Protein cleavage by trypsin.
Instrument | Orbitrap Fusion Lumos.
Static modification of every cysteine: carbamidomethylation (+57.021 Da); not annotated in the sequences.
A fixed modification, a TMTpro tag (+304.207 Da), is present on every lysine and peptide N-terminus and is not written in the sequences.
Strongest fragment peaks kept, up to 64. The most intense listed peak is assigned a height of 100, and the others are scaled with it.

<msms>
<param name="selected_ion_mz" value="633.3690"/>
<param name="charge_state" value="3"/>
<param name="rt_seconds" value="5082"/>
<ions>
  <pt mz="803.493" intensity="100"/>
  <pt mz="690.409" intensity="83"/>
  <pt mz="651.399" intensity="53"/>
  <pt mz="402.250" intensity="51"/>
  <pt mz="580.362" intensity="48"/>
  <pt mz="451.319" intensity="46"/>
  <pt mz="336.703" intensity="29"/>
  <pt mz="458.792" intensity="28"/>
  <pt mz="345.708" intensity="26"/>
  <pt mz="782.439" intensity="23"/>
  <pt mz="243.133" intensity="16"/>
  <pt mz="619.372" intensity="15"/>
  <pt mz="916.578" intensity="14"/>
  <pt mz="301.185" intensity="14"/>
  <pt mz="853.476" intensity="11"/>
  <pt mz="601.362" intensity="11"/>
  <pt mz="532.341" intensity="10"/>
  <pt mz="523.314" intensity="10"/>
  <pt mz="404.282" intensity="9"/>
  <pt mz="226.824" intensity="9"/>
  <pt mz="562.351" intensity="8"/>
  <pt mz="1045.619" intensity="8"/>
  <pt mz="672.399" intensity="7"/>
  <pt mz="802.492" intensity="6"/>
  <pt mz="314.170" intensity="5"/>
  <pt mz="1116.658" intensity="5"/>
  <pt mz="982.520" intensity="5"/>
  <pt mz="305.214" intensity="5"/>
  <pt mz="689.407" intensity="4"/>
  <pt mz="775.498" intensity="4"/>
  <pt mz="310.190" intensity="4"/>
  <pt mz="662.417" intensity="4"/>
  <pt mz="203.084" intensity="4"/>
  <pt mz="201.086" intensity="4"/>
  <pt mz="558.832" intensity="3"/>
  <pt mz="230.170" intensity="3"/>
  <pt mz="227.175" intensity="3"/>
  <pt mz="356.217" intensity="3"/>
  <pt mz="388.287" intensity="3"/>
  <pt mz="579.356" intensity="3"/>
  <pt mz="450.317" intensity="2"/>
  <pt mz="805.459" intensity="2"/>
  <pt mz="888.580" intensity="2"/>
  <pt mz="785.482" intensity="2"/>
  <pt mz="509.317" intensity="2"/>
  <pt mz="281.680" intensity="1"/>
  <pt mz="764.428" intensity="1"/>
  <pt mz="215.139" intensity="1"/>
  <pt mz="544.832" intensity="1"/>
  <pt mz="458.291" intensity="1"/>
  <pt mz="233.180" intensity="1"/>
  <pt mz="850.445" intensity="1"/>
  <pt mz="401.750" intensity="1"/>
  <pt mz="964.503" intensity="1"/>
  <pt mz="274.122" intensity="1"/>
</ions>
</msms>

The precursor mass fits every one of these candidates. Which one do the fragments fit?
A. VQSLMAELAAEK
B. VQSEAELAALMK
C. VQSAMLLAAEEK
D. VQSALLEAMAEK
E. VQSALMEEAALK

D
How many b and y ions does each candidate match? 6 for A, 4 for B, 6 for C, 14 for D and 6 for E.

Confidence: 0.99
Fragment assignments: 201.086 is internal-EA | 203.084 is internal-AM | 215.139 is internal-LE-CO | 227.175 is internal-LL | 243.133 is internal-LE | 274.122 is internal-AMA | 281.680 is y2-H2O++ | 305.214 is whole tag | 314.170 is internal-LEA | 356.217 is internal-LLE | 404.282 is b1 | 451.319 is y1 | 532.341 is b2 | 562.351 is y2-H2O | 580.362 is y2 | 601.362 is b3-H2O | 619.372 is b3 | 651.399 is y3 | 662.417 is a4 | 672.399 is b4-H2O | 690.409 is b4 | 764.428 is y4-H2O | 775.498 is a5 | 782.439 is y4 | 785.482 is b5-H2O | 803.493 is b5 | 853.476 is y5 | 888.580 is a6 | 916.578 is b6 | 964.503 is y6-H2O | 982.520 is y6 | 1045.619 is b7 | 1116.658 is b8